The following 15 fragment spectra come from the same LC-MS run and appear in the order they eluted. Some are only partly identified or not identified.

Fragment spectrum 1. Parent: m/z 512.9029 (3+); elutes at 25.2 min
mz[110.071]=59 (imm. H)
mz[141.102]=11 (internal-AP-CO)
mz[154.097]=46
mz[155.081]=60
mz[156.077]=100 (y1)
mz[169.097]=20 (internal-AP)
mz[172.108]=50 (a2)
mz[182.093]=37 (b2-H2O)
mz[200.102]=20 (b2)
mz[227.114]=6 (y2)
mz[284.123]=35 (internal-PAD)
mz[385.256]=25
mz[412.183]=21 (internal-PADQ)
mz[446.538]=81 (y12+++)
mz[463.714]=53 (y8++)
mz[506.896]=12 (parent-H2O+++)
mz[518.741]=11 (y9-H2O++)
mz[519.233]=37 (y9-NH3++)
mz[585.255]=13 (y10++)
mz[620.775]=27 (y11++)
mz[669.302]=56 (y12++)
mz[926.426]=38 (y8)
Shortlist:
  QAPADQPQAHEHAH (prob. 90%)

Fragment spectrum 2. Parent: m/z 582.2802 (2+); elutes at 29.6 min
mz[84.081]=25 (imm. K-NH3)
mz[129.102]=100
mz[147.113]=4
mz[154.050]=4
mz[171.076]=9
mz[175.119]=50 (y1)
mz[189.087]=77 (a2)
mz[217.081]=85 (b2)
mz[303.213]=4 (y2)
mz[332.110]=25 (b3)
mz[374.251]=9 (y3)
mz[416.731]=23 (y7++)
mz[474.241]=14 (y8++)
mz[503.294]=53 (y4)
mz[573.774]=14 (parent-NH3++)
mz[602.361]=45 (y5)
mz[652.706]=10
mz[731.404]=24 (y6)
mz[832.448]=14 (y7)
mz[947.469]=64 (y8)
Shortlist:
  SEDTEVEAKR (prob. 99%)

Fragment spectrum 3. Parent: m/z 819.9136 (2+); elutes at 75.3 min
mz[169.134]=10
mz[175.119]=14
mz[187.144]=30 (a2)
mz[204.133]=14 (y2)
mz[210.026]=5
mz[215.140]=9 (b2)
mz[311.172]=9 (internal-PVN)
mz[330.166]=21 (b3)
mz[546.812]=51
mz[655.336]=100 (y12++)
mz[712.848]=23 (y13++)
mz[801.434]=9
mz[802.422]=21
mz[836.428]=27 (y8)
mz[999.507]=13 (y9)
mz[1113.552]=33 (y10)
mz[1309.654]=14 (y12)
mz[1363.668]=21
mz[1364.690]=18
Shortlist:
  TLDPVNYSGTHHIGK (prob. 90%)

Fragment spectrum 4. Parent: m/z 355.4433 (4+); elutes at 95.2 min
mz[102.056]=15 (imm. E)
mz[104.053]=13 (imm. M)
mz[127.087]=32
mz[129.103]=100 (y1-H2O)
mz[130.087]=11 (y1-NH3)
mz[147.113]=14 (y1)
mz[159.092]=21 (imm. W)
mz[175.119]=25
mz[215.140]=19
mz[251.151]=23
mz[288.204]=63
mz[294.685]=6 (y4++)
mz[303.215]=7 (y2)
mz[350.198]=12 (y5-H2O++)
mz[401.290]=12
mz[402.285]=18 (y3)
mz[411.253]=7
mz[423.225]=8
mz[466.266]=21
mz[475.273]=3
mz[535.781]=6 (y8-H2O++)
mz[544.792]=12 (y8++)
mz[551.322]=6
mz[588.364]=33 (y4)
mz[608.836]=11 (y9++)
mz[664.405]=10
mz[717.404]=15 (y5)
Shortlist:
  AMKEELEWVRK (prob. 99%)

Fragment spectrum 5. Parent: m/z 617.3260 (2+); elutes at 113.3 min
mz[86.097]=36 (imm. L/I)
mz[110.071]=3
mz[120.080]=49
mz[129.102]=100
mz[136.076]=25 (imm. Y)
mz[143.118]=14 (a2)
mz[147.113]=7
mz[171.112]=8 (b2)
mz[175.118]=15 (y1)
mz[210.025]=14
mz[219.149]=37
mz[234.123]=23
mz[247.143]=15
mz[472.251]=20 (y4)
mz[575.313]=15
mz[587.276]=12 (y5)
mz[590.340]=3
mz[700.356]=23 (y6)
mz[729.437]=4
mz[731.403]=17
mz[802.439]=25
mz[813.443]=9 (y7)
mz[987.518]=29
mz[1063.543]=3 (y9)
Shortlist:
  VASYILDAPER (prob. 99%)

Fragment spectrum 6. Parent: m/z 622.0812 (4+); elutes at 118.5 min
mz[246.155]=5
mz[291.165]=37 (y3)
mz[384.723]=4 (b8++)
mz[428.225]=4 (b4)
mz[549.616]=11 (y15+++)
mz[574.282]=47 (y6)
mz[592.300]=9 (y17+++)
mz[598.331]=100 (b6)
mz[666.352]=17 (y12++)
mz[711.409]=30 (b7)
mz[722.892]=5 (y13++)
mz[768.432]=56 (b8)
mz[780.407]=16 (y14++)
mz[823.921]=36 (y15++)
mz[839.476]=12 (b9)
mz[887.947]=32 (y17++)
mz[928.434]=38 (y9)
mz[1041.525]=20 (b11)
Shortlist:
  ARAELGLGASDLFKKPEQPADSGK (prob. 90%)

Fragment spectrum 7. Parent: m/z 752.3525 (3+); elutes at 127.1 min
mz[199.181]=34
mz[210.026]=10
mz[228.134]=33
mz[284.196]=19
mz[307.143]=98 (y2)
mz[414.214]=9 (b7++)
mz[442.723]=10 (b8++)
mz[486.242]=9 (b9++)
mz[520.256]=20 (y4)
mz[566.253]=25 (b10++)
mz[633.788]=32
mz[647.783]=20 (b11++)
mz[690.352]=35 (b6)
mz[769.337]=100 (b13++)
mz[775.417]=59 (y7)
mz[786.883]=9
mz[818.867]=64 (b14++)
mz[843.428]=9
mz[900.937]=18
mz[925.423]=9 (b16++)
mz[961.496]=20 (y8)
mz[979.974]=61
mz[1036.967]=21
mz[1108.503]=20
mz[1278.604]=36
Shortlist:
  RSPTFTHGSC(cam)YWGVVNVC(cam)K (prob. 99%)

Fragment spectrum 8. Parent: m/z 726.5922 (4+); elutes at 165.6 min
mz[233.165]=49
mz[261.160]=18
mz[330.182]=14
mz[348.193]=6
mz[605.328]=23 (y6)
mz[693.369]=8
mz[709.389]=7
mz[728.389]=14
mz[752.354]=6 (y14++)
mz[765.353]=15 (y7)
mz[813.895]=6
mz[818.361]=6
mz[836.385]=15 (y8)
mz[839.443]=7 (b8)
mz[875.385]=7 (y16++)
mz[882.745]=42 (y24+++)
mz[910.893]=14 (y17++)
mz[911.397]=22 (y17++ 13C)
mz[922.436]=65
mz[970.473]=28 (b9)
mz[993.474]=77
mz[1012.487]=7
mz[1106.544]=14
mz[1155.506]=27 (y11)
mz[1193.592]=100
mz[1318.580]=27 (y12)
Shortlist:
  GSIPVRNDMLADMGKYGFDAC(cam)AQTSAK (prob. 90%)
Probable co-eluting peptide: FLSLANDYLNQR, 2+, precursor 727.38. Ions: 261.160 is b2 | 348.193 is b3 | 693.369 is y5 | 922.436 is y7 | 993.474 is y8 | 1193.592 is y10

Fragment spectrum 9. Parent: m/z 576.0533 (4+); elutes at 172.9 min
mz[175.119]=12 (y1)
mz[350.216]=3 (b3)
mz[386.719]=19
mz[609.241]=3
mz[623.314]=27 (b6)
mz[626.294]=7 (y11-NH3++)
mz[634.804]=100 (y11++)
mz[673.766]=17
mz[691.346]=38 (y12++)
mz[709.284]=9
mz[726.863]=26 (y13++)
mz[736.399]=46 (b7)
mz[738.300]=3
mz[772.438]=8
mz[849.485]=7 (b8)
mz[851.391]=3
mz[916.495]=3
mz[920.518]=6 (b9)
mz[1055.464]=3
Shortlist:
  VIHSADLIALDGVEEGGFFRR (prob. 90%)

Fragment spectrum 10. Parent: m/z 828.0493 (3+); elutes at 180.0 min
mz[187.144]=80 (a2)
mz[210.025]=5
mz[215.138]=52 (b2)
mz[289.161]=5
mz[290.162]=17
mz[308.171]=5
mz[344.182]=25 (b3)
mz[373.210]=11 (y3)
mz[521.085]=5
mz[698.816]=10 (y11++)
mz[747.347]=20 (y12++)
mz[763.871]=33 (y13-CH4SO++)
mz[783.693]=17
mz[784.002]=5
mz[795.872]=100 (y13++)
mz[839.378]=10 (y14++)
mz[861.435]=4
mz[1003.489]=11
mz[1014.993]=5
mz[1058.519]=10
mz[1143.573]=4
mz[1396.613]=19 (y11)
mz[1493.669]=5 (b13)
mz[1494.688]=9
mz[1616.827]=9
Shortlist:
  TLEWSTSSPPPFYNFAHM(ox)PEK (prob. 60%)
  TIEWSTSSPPPFYNFAHM(ox)PEK (prob. 25%)
Leucine and isoleucine cannot be told apart here.

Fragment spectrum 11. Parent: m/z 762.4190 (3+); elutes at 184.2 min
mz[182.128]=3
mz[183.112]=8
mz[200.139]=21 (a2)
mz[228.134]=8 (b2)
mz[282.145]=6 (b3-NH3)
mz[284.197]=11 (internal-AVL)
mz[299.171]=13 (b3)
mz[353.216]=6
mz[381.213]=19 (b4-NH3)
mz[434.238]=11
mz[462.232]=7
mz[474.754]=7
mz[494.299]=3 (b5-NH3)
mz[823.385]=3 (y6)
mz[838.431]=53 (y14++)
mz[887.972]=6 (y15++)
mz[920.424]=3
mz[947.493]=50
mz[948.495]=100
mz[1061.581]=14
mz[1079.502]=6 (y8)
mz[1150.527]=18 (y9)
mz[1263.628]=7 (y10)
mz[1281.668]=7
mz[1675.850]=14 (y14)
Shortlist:
  QVAVLVPTTLLAQQHYNSFR (prob. 90%)

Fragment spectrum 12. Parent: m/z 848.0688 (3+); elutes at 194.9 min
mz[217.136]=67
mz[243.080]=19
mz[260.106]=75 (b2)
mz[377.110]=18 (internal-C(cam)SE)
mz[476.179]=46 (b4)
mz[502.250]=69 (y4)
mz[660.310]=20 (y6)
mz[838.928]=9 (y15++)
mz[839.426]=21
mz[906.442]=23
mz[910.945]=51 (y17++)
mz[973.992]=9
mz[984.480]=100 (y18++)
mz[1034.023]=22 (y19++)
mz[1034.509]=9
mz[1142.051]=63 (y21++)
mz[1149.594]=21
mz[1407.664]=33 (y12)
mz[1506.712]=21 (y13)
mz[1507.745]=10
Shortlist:
  VC(cam)SEVFGSAVVEFDKIDSAPEEK (prob. 90%)

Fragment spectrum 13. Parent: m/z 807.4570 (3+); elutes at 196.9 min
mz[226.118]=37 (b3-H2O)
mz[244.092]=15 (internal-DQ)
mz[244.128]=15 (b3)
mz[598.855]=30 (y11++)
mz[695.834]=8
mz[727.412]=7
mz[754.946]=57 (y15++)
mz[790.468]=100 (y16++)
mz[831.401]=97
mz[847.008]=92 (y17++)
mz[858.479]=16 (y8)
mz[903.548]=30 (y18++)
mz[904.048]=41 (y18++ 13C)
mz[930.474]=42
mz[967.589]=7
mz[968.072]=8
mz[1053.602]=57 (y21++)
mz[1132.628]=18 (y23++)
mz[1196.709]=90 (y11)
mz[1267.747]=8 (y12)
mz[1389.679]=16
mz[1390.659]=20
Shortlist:
  GVSAGDQLIAGALAPIKAGNSLQLR (prob. 90%)

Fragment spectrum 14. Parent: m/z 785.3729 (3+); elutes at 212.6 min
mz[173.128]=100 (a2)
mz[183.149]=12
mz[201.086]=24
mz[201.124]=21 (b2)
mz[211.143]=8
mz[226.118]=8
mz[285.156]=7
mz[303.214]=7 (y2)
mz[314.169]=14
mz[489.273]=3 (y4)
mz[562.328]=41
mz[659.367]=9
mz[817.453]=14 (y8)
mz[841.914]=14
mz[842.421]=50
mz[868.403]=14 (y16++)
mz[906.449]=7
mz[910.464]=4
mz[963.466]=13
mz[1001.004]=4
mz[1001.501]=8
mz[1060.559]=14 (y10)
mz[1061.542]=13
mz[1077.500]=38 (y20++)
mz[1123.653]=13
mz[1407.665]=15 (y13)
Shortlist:
  TVGDFVNDVSEMGWSAAVADRK (prob. 90%)

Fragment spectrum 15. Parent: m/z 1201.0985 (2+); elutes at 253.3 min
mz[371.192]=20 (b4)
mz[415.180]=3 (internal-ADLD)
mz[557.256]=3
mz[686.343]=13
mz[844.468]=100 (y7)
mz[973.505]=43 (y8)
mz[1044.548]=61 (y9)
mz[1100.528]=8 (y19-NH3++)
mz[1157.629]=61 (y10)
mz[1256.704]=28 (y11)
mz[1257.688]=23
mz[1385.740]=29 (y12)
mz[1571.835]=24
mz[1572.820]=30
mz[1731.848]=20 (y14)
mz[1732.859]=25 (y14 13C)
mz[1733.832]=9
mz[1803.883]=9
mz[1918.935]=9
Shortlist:
  IAADLDAC(cam)WEVLAEPIQTVMR (prob. 90%)

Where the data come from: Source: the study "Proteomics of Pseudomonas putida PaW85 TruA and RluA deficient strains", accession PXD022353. Sampled organism(s): Pseudomonas putida KT2440. Sample conditions: strain: PaW85 (KT2440 isogenic); material: whole cells; genotype: rluA deletion; medium: M9 glucose + casamino acids; time: mid-log phase. The proteins underwent trypsin digestion. Acquisition was done on LTQ Orbitrap XL.